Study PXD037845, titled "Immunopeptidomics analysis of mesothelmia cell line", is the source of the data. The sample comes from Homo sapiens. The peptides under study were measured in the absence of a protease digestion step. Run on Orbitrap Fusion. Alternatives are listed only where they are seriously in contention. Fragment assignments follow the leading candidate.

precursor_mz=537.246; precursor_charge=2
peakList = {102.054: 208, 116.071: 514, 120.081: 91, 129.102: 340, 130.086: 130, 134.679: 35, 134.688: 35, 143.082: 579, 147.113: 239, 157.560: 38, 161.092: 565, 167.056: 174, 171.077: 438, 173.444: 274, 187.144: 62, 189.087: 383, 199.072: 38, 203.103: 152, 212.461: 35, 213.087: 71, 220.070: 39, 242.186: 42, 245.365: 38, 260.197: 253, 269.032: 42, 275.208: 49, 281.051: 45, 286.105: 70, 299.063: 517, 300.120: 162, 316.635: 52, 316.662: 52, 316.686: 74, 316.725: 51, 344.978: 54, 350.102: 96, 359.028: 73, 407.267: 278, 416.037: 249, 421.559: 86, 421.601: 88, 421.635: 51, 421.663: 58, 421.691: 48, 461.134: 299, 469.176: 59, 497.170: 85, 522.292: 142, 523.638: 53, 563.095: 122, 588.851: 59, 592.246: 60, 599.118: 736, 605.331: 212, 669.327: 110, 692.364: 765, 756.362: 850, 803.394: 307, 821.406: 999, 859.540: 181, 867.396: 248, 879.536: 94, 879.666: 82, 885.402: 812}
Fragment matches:
* 102.054 = imm(E)
* 120.081 = imm(F)
* 129.102 = y1-H2O
* 130.086 = y1-NH3
* 147.113 = y1
* 161.092 = a2
* 171.077 = b2-H2O
* 189.087 = b2
* 242.186 = y2-H2O
* 260.197 = y2
* 300.120 = b3-H2O
* 350.102 = internal-SM(ox)D
* 407.267 = y3
* 497.170 = internal-SM(ox)DF
* 522.292 = y4
* 605.331 = y5-CH4SO
* 669.327 = y5
* 692.364 = y6-CH4SO
* 756.362 = y6
* 821.406 = y7-CH4SO
* 867.396 = y7-H2O
* 885.402 = y7
Assignment: STESM(ox)DFLK
Match confidence: 99%
Modified residues: oxidation on M5
Elemental formula: C45H72N10O18S
Cleavages seen: 7 of 8
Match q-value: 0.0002
Protein match: Nardilysin (NRDC, O43847)
Protein's organism: Homo sapiens
Stretches of unproven order: S1-T2